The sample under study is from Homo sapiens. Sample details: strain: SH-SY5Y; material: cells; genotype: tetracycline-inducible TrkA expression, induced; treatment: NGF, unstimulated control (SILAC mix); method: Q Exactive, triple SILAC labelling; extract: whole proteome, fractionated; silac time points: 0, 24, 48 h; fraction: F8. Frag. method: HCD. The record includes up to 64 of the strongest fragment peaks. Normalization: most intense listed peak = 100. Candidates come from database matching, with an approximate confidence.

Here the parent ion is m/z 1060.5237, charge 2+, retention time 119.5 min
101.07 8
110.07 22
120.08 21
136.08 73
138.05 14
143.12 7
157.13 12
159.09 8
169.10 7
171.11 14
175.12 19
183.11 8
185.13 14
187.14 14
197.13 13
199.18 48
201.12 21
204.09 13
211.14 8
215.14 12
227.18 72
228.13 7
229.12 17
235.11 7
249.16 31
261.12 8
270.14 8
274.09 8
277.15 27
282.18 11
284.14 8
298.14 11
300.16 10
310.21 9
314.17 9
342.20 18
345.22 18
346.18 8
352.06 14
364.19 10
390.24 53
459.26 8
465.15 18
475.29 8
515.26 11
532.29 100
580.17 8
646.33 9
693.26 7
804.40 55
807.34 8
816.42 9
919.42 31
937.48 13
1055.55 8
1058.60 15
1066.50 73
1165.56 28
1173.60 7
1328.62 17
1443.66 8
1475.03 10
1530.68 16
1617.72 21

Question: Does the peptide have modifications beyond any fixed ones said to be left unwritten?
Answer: No modifications to list.

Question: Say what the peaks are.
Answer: y1 at 175.12 | y4 at 532.29 | y5 at 646.33 | y7 at 804.40 | y8 at 919.42 | y9 at 1066.50 | y10 at 1165.56 | y11 at 1328.62 | y12 at 1443.66 | y13 at 1530.68 | y14 at 1617.72 | b2 at 227.18 | b3 at 390.24 | y4-NH3 at 515.26 | a2 at 199.18 | IS-H2O internal at 183.11 | IS internal at 201.12 | IY-CO internal at 249.16 | PY internal at 261.12 | IY internal at 277.15 | YIS-H2O internal at 346.18 | YIS internal at 364.19 | F immonium at 120.08 | Y immonium at 136.08

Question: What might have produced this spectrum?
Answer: LIYISSDYVFDGTNPPYR (confident)

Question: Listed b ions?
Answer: b2 and b3.

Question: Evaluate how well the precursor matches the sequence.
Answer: By calculation the m/z is 1060.5204, which means an error of +3.1 ppm.